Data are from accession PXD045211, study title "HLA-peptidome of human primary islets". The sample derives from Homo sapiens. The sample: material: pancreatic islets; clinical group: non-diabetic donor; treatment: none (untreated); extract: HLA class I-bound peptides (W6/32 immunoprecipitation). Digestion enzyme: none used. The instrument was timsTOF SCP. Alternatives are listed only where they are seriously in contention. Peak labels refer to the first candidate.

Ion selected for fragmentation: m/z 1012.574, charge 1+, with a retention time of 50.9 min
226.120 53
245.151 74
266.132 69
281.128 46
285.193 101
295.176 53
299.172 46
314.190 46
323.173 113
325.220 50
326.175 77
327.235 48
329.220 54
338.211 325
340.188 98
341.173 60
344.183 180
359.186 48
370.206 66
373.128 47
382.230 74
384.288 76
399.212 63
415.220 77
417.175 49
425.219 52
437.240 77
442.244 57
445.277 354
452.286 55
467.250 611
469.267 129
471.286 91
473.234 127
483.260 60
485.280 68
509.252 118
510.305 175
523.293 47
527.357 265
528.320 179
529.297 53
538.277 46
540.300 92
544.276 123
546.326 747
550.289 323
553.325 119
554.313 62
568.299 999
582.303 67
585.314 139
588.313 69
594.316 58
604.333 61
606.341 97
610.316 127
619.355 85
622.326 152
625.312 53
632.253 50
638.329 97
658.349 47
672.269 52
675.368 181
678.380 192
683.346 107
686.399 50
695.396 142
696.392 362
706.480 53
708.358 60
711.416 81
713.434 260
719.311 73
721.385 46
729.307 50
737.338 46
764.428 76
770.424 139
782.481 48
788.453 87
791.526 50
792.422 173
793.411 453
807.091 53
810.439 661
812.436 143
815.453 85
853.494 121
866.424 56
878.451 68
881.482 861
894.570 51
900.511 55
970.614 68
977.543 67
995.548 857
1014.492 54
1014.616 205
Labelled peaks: 299.172 = y3-H2O, 326.175 = internal LET-H2O, 338.211 = b3, 344.183 = internal LET, 445.277 = y4, 467.250 = b4, 473.234 = internal ETKN, 528.320 = y5-H2O, 529.297 = y5-NH3, 540.300 = a5, 546.326 = y5, 550.289 = b5-H2O, 568.299 = b5, 658.349 = y6-NH3, 675.368 = y6, 678.380 = b6-H2O, 696.392 = b6, 788.453 = y7, 792.422 = b7-H2O, 793.411 = b7-NH3, 810.439 = b7, 881.482 = b8, 995.548 = precursor-NH3
ID: [-17.0265]-QLLETKNAL
Probability: 99%
Modified residues: cyclisation to pyroglutamate on the N-terminus
Monoisotopic mass: 1011.5601 Da
Matched intensity: 56%
Cleavages seen: 7 of 8
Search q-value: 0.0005